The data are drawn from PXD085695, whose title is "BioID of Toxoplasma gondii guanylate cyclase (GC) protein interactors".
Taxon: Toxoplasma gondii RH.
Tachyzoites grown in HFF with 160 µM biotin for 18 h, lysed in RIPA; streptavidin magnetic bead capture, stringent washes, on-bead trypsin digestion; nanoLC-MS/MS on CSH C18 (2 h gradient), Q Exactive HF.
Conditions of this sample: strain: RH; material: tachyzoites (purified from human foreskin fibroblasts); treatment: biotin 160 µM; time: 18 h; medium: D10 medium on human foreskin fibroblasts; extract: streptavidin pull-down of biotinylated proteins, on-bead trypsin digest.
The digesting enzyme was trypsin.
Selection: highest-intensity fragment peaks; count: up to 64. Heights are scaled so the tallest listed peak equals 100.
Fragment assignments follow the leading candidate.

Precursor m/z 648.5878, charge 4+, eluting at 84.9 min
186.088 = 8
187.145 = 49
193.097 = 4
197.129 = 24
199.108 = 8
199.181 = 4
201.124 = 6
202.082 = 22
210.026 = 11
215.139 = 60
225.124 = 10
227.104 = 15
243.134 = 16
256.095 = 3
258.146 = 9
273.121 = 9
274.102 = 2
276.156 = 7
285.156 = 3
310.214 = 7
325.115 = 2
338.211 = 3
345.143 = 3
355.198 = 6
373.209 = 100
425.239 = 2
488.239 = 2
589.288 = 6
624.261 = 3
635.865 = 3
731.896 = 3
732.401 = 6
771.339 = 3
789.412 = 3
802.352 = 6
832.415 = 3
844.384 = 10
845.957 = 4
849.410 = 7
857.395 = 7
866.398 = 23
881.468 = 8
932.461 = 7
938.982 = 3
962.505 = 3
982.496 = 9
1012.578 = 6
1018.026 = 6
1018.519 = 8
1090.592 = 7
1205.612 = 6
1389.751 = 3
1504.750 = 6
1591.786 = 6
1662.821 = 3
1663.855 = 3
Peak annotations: 276.16 [y2 +EK], 373.21 [y3 +P], 488.24 [y4 +D], 589.29 [y5 +T], 731.90 [y12^2], 789.41 [y13^2 +D], 845.96 [y14^2 +L], 881.47 [y15^2 +A], 938.98 [y16^2 +D], 982.50 [y17^2 +S], 1018.03 [y18^2 +A], 243.13 [b2 +EL], 258.15 [y2-H2O], 355.20 [y3-H2O], 225.12 [b2-H2O], 338.21 [b3-H2O], 425.24 [b4-H2O], 215.14 [a2], 186.09 [NA internal], 199.11 [PE-CO internal], 201.12 [IS internal], 202.08 [SN internal], 227.10 [PE internal], 256.10 [ASD-H2O internal], 273.12 [SNA internal], 274.10 [ASD internal], 345.14 [ASDA internal]
Top candidate: ELISNASDALDKIRYEAITDPEK
Confidence in the match: near certain
Mods: none
Theoretical neutral mass: 2590.3126 Da
Intensity explained: 59%
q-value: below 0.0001
Source protein: Heat shock protein 90 (BN1205_082150, A0A0F7V6Y1)
Position in protein: 34-56
Species: Toxoplasma gondii
Precursor neutral mass: 2590.322 Da